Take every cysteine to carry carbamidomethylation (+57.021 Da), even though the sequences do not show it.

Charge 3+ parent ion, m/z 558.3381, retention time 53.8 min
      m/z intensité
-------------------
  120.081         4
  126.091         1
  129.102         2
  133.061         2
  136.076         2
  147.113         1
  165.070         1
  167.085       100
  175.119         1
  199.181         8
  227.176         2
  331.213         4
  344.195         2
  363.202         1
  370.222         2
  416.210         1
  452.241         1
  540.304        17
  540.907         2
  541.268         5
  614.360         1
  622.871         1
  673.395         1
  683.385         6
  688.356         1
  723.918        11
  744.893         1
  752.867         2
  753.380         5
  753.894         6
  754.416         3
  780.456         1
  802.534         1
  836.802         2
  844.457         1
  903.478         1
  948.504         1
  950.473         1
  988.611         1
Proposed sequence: LITTQQWLIKLTSK
Estimated probability: 0.99
Modifications: none
Elemental formula: C78H133N19O21
Theoretical neutral mass: 1671.9923 Da
Matched intensity: 23%
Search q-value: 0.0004
Organism: Homo sapiens
Observed mass: 1671.992 Da
Assigned peaks: 129.10 (y1-H2O); 147.11 (y1); 199.18 (a2); 227.18 (b2); 540.30 (b5-NH3); 614.36 (y10-NH3²⁺); 622.87 (y10²⁺); 673.40 (y11²⁺); 723.92 (y12²⁺); 780.46 (y13²⁺); 802.53 (y7); 988.61 (y8)

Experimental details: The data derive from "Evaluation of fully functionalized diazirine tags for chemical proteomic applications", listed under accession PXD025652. Species of origin: Homo sapiens. Proteins were proteolysed with trypsin. Setup: Orbitrap Fusion Lumos, HCD.